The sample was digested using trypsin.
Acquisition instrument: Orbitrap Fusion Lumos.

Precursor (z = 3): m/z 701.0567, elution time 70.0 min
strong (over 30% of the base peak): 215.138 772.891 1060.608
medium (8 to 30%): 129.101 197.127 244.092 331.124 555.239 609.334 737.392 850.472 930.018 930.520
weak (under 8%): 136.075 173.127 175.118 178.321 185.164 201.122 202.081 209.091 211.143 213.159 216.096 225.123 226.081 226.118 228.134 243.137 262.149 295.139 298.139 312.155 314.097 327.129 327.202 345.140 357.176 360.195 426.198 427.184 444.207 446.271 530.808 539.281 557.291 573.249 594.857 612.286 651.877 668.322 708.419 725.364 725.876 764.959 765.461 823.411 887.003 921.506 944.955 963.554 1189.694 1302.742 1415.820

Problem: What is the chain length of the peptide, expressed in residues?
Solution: 18 residues.

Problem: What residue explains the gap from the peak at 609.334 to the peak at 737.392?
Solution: The separation is 128.058, consistent with glutamine (Q) at residue mass 128.059.

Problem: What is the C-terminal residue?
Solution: Arginine (R).

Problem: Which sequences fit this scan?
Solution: EISNELLNKPLIQYAISR
Posterior probability: 99%

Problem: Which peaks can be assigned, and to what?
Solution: 136.08 [Imm-Y]; 173.13 [int. IS-CO]; 175.12 [y(1)]; 201.12 [int. IS]; 202.08 [int. SN]; 211.14 [int. PL]; 215.14 [a(2)]; 216.10 [int. NE-CO]; 225.12 [b(2)-H2O]; 226.08 [int. NE-H2O]; 228.13 [int. LN]; 244.09 [int. NE]; 262.15 [y(2)]; 312.16 [b(3)-H2O]; 331.12 [int. SNE]; 357.18 [int. NEL]; 360.20 [y(6)-H2O++]; 426.20 [b(4)-H2O]; 427.18 [b(4)-NH3]; 444.21 [b(4)]; 446.27 [y(4)]; 530.81 [y(9)++]; 555.24 [b(5)-H2O]; 573.25 [b(5)]; 594.86 [y(10)++]; 609.33 [y(5)]; 651.88 [y(11)++]; 668.32 [b(6)-H2O]; 708.42 [y(12)++]; 737.39 [y(6)]; 764.96 [y(13)++]; 765.46 [y(13)++ iso1]; 850.47 [y(7)]; 921.51 [y(16)-NH3++]; 930.02 [y(16)++]; 930.52 [y(16)++ iso1]; 963.55 [y(8)]; 1060.61 [y(9)]; 1302.74 [y(11)]; 1415.82 [y(12)]

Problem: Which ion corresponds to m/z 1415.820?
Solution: m/z 1415.820 = y(12); the last 12 residues (LNKPLIQYAISR), charge 1+.

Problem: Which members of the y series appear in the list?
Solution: y1, y2, y4, y5, y6, y7, y8, y9, y10, y11, y12, y13 and y16.